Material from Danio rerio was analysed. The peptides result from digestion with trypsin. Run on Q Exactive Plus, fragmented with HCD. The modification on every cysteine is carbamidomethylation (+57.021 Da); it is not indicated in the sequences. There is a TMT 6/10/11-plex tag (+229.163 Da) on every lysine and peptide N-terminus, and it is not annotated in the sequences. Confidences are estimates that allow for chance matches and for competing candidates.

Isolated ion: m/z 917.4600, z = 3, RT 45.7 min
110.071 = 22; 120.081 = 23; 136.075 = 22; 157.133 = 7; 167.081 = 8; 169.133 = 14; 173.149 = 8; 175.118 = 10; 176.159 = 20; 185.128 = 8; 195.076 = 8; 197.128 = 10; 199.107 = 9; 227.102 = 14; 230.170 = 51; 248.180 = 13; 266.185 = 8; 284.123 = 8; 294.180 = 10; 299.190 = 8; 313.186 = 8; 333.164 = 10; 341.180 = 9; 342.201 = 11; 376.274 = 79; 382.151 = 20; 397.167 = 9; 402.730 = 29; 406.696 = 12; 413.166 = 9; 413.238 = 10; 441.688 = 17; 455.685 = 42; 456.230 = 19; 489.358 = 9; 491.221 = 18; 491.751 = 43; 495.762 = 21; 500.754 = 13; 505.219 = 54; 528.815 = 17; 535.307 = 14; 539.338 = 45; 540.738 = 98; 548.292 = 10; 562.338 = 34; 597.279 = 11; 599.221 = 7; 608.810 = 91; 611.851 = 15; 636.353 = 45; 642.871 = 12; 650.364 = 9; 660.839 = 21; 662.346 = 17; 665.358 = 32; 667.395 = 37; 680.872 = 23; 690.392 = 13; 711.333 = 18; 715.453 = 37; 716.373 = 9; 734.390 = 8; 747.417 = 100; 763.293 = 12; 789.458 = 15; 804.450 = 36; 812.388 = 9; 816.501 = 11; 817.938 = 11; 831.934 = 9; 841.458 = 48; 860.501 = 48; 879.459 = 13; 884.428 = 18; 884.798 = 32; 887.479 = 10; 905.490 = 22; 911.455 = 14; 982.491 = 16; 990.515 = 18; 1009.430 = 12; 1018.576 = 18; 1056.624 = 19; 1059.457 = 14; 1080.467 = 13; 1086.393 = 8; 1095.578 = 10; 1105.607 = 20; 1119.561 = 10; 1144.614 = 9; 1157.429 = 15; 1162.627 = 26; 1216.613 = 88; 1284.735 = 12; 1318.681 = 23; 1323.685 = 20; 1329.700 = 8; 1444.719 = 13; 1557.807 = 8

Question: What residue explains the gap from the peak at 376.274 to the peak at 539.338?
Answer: That is a gap of 163.064, so it matches tyrosine (Y) (residue mass 163.063).

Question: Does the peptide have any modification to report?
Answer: Affirmative: phosphorylation on S1.

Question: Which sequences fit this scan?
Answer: S[Phospho]HNDFVAILDLPEGEHQYK
Confidence in the match: 99%

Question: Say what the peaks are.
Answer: b7^2 (540.74), y8^2 (608.81), y8 (1216.61), y1 (376.27), b6^2 (505.22), whole tag (230.17), y2 (539.34), b7-H3PO4^2 (491.75), b5^2 (455.69), y3 (667.40), y4 (804.45), prec-H3PO4^3 (884.80), y9^2 (665.36), y4^2 (402.73), immonium F (120.08), immonium Y (136.08), immonium H (110.07), y6^2 (495.76), b4^2 (382.15), b10-H3PO4 (1323.69), b6-H3PO4^2 (456.23), b10^2 (711.33), y6 (990.52), b10-H3PO4^2 (662.35), b7-H3PO4 (982.49), prec-H2O^3 (911.46), int PE (227.10), b7 (1080.47), y10 (1444.72), b5-H3PO4^2 (406.70), b6 (1009.43), b4 (763.29), int ILD (342.20), b8^2 (597.28), b4-H3PO4^2 (333.16), int AILD (413.24), b8-H3PO4^2 (548.29), b8-H3PO4 (1095.58), y7 (1119.56), y3-NH3 (650.36), int PEGE (413.17), b5-H3PO4 (812.39), int PE-CO (199.11), b13-H3PO4^2 (831.93), b1 (397.17), y9 (1329.70), int PEG (284.12), int AI (185.13), y11 (1557.81), int AI-CO (157.13)

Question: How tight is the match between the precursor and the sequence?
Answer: m/z (calc) = 917.4579; error = +2.3 ppm.

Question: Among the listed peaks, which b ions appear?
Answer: b1, b4, b5, b6, b7, b8 and b10.

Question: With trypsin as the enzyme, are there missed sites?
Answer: Missed cleavages: none.